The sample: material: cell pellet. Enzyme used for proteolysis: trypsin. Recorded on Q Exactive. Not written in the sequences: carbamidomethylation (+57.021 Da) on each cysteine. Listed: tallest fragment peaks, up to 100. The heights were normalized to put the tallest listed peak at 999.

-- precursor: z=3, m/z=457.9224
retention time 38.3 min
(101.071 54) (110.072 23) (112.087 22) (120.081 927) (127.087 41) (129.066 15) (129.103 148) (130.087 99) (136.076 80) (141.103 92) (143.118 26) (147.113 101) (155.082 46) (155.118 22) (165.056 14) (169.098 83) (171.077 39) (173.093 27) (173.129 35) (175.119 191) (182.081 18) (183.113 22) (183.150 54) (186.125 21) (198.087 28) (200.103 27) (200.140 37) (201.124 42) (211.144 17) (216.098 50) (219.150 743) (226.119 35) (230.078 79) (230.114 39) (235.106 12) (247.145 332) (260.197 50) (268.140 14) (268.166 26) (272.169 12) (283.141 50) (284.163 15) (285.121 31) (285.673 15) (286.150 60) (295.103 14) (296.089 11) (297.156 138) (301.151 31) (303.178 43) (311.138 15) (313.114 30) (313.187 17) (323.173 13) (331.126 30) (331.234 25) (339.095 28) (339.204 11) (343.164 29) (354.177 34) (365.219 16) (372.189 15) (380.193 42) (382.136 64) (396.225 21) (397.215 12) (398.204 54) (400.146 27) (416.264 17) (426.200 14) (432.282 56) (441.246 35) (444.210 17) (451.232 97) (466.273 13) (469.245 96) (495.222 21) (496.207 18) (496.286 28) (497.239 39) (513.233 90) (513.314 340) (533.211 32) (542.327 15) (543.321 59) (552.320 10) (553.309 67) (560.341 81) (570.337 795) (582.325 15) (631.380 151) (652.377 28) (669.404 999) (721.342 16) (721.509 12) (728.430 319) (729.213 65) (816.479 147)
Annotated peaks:
  147.11 y1
  260.20 y2
  331.23 y3
  432.28 y4
  560.34 y5
  631.38 y6
  728.43 y7
  343.16 b3
  444.21 b4
  129.10 y1-H2O
  130.09 y1-NH3
  542.33 y5-H2O
  543.32 y5-NH3
  426.20 b4-H2O
  513.23 b5-H2O
  201.12 a2
  101.07 imm. Q
Sequences that fit:
#1 IDNTSLPAQTAIK	very likely
Molecular formula: C59H102N16O21 | Calculated monoisotopic mass: 1370.7405 Da | Matched intensity: 16% | Bond coverage: 9 of 12 | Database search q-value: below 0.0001 | Residues the ladder does not order: I1-N3, S5-L6
Probable second peptide in the scan: VFVGPIQR, 2+, precursor 458.28. Ions: y1 175.12, b2 247.15, y2 303.18, y3 416.26, y4 513.31, y5 570.34, y6 669.40, y7 816.48